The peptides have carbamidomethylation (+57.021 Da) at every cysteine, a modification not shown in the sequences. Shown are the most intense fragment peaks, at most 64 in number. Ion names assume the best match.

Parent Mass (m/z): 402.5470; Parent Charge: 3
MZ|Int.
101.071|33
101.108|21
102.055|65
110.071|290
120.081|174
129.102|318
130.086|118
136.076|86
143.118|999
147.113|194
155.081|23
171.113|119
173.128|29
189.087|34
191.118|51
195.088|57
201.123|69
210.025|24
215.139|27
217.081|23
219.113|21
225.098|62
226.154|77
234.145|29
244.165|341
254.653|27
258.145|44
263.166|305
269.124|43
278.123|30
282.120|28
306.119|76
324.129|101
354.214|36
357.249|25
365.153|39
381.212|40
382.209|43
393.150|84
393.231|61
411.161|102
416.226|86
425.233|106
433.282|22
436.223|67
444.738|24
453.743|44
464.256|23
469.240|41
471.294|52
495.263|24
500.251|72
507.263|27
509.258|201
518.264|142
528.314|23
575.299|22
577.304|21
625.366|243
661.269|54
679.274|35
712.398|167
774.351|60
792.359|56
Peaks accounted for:
147.113,y1
244.165,y2
357.249,y3
471.294,y4
528.314,y5
625.366,y6
712.398,y7
425.233,y8++
453.743,y9++
518.264,y10++
171.113,b2
129.102,y1-H2O
130.086,y1-NH3
226.154,y2-H2O
416.226,y8-H2O++
444.738,y9-H2O++
509.258,y10-H2O++
143.118,a2
155.081,internal PG
195.088,internal GH
225.098,internal HS
269.124,internal PGN
282.120,internal GHS
306.119,internal EGH-H2O
324.129,internal EGH
382.209,internal PGNL
411.161,internal EGHS
101.108,immonium K
102.055,immonium E
110.071,immonium H
Peptide call: GIEGHSPGNLPK (near certain)
PTMs: none
Molecular formula: C52H84N16O17
Calculated mass: 1204.6200 Da
Backbone bonds with an ion: 10 of 11
Precursor neutral mass: 1204.619 Da
Order taken from the database: G1-I2

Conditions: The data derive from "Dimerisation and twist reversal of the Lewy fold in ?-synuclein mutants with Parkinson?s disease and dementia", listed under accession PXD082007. The sample analysed here came from Homo sapiens. The sample: material: brain; extract: sarkosyl-insoluble fraction; method: label-free LC-MS/MS, Q Exactive Plus. Peptides were generated by digestion with trypsin. MS/MS fragmentation: HCD.